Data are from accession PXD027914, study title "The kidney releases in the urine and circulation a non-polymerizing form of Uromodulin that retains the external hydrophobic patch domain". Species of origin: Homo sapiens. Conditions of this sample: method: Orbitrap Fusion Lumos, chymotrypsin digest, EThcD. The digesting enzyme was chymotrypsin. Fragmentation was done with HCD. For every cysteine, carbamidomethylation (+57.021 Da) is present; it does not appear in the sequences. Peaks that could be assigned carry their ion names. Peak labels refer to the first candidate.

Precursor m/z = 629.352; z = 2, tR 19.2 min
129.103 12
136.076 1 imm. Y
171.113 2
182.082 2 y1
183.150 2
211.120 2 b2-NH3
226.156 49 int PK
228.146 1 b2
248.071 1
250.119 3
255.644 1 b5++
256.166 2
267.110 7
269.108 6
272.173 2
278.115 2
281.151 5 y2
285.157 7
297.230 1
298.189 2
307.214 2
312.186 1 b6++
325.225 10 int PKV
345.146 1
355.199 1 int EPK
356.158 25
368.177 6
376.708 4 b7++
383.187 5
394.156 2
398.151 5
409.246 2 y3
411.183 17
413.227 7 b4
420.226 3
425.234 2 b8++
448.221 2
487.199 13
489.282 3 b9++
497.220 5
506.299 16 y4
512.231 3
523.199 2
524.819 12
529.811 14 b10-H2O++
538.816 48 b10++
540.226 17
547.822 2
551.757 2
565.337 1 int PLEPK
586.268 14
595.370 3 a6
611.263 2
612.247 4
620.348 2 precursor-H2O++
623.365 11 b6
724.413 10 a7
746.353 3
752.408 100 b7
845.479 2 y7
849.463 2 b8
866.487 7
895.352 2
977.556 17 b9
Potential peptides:
1) ARGQPLEPKVY [0.99]
Mods: none
Molecular formula: C57H92N16O16
Theoretical neutral mass: 1256.6877 Da
Explained intensity: 61%
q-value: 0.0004
Observed mass: 1256.689 Da
Residues whose order the peaks leave open: A1-R2, G3-Q4